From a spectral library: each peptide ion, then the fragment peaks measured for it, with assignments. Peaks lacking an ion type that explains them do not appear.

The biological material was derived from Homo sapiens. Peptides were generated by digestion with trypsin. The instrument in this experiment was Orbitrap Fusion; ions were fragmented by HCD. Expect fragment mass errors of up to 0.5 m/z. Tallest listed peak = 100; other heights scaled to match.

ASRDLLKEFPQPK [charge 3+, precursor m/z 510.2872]
120.23 | 22 [imm F]
129.07 | 100 [y1-H2O]
159.07 | 33 [b2]
226.14 | 42 [y2-H2O]
244.14 | 74 [y2]
373.20 | 16 [y6++]
430.27 | 39 [b4]
457.32 | 33 [b8++]
469.33 | 62 [y4]
531.00 | 45 [b9++]
543.31 | 57 [b5]
616.39 | 32 [y5]
656.40 | 95 [b6]
657.38 | 43 [b6 isotope]
745.41 | 45 [y6]
784.49 | 23 [b7]
873.54 | 18 [y7]
874.57 | 9 [y7 isotope]
913.45 | 8 [b8]
914.41 | 6 [b8 isotope]
1032.61 | 5 [a9]
1060.59 | 5 [b9]
Chance of being right: 0.99

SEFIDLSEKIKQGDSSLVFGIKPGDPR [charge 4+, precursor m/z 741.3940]
120.23 | 4 [imm F]
175.14 | 6 [y1]
189.11 | 8 [a2]
199.15 | 5 [b2-H2O]
217.13 | 16 [b2]
255.17 | 3 [y2-NH3]
272.21 | 100 [y2]
364.15 | 12 [b3]
365.15 | 3 [b3 isotope]
477.29 | 2 [b4]
541.34 | 5 [y5]
574.31 | 3 [b5-H2O]
592.41 | 4 [b5]
669.62 | 10 [y6]
705.25 | 10 [b6]
898.20 | 21 [b25+++]
1085.60 | 3 [y10]
1147.84 | 3 [b21++]
1162.67 | 4 [b10]
1273.74 | 3 [b11-NH3]
1274.72 | 3 [b11-NH3 isotope]
1401.77 | 3 [b12-NH3]
Chance of being right: 0.99

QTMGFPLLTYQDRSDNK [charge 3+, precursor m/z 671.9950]
120.24 | 18 [imm F]
129.13 | 59 [y1-H2O]
147.13 | 11 [y1]
230.17 | 10 [b2]
261.19 | 21 [y2]
344.20 | 17 [b3-NH3]
401.16 | 24 [b4-NH3]
484.14 | 10 [y12+++]
547.28 | 19 [b5-H2O]
620.50 | 29 [y10++]
666.28 | 35 [prec-H2O+++]
725.60 | 100 [y12++]
827.55 | 12 [y14++]
862.44 | 13 [y7]
1008.58 | 8 [y8-NH3]
1025.55 | 23 [y8]
1026.55 | 12 [y8 isotope]
1126.55 | 34 [y9]
1127.59 | 18 [y9 isotope]
1239.60 | 21 [y10]
1240.61 | 15 [y10 isotope]
Chance of being right: 0.99

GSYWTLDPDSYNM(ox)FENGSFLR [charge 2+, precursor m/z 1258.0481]
136.10 | 55 [imm Y]
159.07 | 100 [imm W]
175.10 | 36 [y1]
288.21 | 42 [y2]
290.18 | 47 [b3-H2O]
494.30 | 63 [b4]
577.29 | 49 [b5-H2O]
579.30 | 64 [y5]
690.29 | 53 [b6-H2O]
693.49 | 34 [y6]
952.47 | 32 [y8-NH3]
969.39 | 43 [y8]
1230.83 | 65 [y10]
1692.75 | 49 [y14]
Chance of being right: 0.99

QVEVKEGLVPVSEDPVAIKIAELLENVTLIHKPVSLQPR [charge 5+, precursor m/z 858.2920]
200.18 | 11 [a2]
228.16 | 9 [b2]
357.24 | 11 [b3 or b6++]
438.23 | 10 [b4-H2O]
531.43 | 17 [y9++ or b10-H2O++]
695.40 | 10 [b6-H2O or y12++]
696.40 | 10 [b6-NH3]
753.33 | 14 [b7-NH3]
796.51 | 60 [y7]
797.55 | 31 [y7 isotope]
801.76 | 30 [y14++]
866.45 | 29 [b8-NH3 or y15++]
924.44 | 20 [y8]
927.20 | 58 [y25+++]
965.63 | 37 [y26+++ or b9-NH3]
979.26 | 19 [y17++]
1037.70 | 82 [y28+++]
1061.70 | 24 [y9]
1079.46 | 29 [b10 or y19++]
1103.08 | 100 [y30+++]
1136.00 | 29 [y20++ or y31+++]
1174.77 | 14 [y10]
1200.02 | 19 [y21++]
1256.38 | 16 [y22++]
1390.20 | 10 [y25++]
Chance of being right: 0.99